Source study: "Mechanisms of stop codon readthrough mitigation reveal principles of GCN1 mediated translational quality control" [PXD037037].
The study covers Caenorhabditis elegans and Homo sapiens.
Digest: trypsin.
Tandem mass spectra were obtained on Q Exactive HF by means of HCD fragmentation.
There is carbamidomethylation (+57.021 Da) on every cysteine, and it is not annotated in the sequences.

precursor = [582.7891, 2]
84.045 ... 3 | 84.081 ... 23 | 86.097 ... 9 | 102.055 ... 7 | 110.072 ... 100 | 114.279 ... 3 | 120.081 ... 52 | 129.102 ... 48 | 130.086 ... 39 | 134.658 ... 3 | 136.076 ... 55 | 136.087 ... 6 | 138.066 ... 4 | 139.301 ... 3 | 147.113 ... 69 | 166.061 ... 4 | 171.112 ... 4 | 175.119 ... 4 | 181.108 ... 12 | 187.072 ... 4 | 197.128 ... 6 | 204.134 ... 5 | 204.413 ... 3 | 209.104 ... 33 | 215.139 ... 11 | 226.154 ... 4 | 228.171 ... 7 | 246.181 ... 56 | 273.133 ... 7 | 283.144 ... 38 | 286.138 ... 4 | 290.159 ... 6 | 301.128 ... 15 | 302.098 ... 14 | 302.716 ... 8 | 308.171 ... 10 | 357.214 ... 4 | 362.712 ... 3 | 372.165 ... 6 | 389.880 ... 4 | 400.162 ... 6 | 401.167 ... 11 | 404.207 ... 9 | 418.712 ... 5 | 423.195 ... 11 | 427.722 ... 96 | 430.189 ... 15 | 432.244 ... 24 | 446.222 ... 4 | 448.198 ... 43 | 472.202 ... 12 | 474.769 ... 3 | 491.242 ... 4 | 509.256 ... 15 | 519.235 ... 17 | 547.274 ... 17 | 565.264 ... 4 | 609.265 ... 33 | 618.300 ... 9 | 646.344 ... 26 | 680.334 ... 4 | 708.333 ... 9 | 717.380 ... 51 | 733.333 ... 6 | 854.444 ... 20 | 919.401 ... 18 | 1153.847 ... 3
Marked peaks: y1 (147.113); y2 (246.181); y4 (432.244); y5 (547.274); y6 (646.344); y7 (717.380); y8 (854.444); y8++ (427.722); y9++ (509.256); b3 (448.198); b4 (519.235); b5 (618.300); b6 (733.333); b8 (919.401); y1-H2O (129.102); y1-NH3 (130.086); y2-H2O (228.171); y3-H2O (357.214); y8-H2O++ (418.712); b3-H2O (430.189); a2 (283.144); a4 (491.242); int. AV (171.112); int. HA-CO (181.108); int. GE (187.072); int. HA (209.104); int. YH-CO (273.133); int. AVD (286.138); int. YH (301.128); int. DGE (302.098); int. HAV (308.171); int. YHA (372.165); int. VDGE (401.167); immonium E-H2O (84.045); immonium K-NH3 (84.081); immonium E (102.055); immonium H (110.072); immonium F (120.081); immonium Y (136.076)
Top hit: FYHAVDGEVK (0.99)
Mods: none | Theoretical neutral mass: 1163.5611 Da | Bond coverage: 8 of 9 | Neutral mass: 1163.564 Da | Order not shown by the fragments: G7-E8